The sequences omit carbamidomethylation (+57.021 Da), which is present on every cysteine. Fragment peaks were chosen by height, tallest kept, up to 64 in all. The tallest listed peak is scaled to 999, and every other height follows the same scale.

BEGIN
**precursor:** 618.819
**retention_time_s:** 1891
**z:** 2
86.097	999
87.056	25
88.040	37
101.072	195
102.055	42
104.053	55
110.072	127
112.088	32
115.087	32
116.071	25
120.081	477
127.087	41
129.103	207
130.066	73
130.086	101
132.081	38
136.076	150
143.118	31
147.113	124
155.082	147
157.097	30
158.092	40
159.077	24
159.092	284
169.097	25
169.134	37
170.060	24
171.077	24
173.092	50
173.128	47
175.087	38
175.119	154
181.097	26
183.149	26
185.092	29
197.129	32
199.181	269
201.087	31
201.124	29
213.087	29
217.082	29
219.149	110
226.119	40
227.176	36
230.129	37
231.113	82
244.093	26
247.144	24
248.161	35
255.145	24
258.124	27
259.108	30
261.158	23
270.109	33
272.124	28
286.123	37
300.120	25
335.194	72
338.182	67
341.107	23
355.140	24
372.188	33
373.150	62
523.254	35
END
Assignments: {"y1": 147.113, "y2": 248.161, "y3": 335.194, "y5": 523.254, "b2": 227.176, "y1-H2O": 129.103, "y1-NH3": 130.086, "a2": 199.181, "internal PG-CO": 127.087, "internal PG": 155.082, "internal DP-CO": 185.092, "internal DP": 213.087, "internal DPG": 270.109, "internal PGM": 286.123, "L/I immonium": 86.097, "D immonium": 88.040, "Q immonium": 101.072, "M immonium": 104.053, "F immonium": 120.081}
Rank 1: LIQFDPGMSTK [high]
Mods: none
Chemical formula: C55H89N13O17S
Calculated mass: 1235.6220 Da
Matched intensity: 57%
Protein match: FRAS1-related extracellular matrix protein 1 (FREM1, Q5H8C1)
Residues: 1797-1807
Order not shown by the fragments: Q3-P6, G7-M8

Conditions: The biological material was derived from Homo sapiens. The sample: material: urinary exosomes. Protein digestion was performed with trypsin. Peptide fragmentation: HCD.